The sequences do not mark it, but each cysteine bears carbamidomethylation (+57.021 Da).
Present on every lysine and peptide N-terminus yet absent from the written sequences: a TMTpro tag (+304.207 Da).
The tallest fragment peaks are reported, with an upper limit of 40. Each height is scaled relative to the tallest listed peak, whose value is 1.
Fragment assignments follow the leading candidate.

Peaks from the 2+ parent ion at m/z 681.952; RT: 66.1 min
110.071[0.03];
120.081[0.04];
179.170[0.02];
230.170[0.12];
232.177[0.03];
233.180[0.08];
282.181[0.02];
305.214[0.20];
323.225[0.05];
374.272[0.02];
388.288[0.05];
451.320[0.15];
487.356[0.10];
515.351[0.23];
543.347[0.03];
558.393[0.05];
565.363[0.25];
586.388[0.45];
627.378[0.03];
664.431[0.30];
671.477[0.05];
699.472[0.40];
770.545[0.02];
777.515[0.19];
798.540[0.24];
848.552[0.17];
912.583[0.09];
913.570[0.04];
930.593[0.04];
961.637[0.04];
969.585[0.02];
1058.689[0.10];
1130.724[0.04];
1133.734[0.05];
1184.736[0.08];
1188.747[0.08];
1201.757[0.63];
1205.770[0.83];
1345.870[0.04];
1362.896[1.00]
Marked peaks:
  451.320 y1+ +K
  565.363 y2+ +N
  664.431 y3+ +V
  777.515 y4+ +I
  848.552 y5+ +A
  961.637 y6+ +L
  515.351 b2+ +PL
  586.388 b3+ +A
  699.472 b4+ +I
  798.540 b5+ +V
  912.583 b6+ +N
  374.272 a1+
  487.356 a2+
  558.393 a3+
  671.477 a4+
  770.545 a5+
  1362.896 precursor+
  305.214 whole tag
Call: PLAIVNK (confidence 0.99)
Modifications: only the fixed ones
Molecular formula: C51[13C]14H113N11[15N]4O15
Calculated monoisotopic mass: 1361.8892 Da
Bond coverage: 6 of 6
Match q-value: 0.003
Measured neutral mass: 1361.889 Da
Cleavage: one end was not made by the enzyme

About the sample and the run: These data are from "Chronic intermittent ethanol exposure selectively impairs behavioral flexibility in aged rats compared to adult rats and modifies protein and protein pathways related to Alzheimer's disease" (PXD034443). The material is from Rattus norvegicus. The sample: material: hippocampus; time: aged (70 weeks old at start); tmt mix: ethanol gavage and water gavage rats; fraction: 22. Proteins were subjected to digestion with trypsin. Instrument for these spectra: Q Exactive HF.